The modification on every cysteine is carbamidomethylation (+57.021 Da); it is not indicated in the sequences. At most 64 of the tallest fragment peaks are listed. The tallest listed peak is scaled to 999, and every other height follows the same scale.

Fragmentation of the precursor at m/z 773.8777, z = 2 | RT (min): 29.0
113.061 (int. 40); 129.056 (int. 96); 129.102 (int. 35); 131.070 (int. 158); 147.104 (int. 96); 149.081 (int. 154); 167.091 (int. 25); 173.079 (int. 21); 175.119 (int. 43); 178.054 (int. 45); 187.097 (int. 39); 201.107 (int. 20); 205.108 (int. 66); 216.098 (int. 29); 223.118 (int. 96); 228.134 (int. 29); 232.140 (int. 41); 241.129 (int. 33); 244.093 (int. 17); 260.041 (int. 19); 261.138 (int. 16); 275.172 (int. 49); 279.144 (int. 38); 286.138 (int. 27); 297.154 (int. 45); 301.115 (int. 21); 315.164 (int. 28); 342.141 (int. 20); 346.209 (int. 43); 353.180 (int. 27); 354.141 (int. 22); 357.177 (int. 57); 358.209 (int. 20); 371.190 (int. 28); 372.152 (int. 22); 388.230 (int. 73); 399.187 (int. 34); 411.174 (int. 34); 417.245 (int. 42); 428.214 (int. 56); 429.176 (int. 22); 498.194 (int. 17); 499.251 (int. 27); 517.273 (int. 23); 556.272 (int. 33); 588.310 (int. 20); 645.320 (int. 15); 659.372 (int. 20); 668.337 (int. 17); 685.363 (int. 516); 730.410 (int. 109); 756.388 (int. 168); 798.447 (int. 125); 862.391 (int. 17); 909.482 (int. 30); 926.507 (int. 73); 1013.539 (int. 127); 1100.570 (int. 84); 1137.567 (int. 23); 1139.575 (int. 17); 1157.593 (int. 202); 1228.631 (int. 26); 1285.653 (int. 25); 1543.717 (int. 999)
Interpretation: SSSGAGSSQLPAEGVGR
Confidence: 99%
Calculated mass: 1545.7383 Da; Intensity explained: 36%; Cleavages seen: 13 of 16; From protein: HTH La-type RNA-binding domain-containing protein (LOC112288780, A0A2K1JW63); Location: 631-647; Order taken from the database: G14-V15
Ion assignments:
175.119 → y1
232.140 → y2
388.230 → y4
517.273 → y5
588.310 → y6
685.363 → y7
798.447 → y8
926.507 → y9
1013.539 → y10
1100.570 → y11
1157.593 → y12
1228.631 → y13
1285.653 → y14
862.391 → b10
668.337 → y7-NH3
909.482 → y9-NH3
1139.575 → y12-H2O
244.093 → b3-H2O
301.115 → b4-H2O
372.152 → b5-H2O
429.176 → b6-H2O
216.098 → internal SGA
286.138 → internal EGV
357.177 → internal AEGV

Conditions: Conditions of this sample: organism: Physcomitrella patens. Digestion of the proteins employed trypsin. Instrument for these spectra: Q Exactive.